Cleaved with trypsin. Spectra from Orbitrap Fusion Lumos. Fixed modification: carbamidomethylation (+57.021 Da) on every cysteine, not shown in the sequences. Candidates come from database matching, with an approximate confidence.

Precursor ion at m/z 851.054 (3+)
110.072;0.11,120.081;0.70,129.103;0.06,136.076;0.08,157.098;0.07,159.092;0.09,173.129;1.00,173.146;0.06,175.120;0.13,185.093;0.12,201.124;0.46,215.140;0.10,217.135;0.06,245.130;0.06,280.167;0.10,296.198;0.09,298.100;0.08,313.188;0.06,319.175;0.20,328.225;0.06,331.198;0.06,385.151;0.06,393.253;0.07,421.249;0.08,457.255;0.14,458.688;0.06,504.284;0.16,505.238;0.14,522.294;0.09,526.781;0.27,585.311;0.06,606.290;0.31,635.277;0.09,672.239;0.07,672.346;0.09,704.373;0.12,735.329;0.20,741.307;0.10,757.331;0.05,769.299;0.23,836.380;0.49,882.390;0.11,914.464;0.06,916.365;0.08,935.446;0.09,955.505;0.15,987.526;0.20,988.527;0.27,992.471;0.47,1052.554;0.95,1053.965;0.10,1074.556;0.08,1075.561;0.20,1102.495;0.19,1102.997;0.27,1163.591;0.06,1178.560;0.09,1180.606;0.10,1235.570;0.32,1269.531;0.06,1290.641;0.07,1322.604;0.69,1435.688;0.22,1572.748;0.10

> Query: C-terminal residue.
R (arginine).

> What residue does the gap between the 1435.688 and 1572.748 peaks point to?
A gap of 137.060 fits histidine (H), residue mass 137.059.

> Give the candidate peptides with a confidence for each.
* SIFPSGTECHISGWGVTETGEGSR: 0.99

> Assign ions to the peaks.
110.072 imm. H, 120.081 imm. F, 129.103 GV-CO internal, 157.098 GV internal, 159.092 imm. W, 173.129 a(2), 175.120 y(1), 185.093 PS internal, 201.124 b(2), 217.135 FP-CO internal, 245.130 FP internal, 298.100 CH internal, 319.175 y(3), 505.238 y(5), 606.290 y(6), 735.329 y(7), 836.380 y(8), 935.446 y(9), 992.471 y(10), 1053.965 y(20)²⁺, 1102.495 y(21)²⁺, 1102.997 y(21)²⁺+i, 1178.560 y(11), 1235.570 y(12), 1322.604 y(13), 1435.688 y(14), 1572.748 y(15)

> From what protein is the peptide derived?
Factor VII-activating protease (HABP2, A0A6J2D0T0), residues 437 to 460.

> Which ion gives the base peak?
The peak at m/z 173.129 comes from a(2), that is, the first 2 residues (SI), charge 1+, minus CO.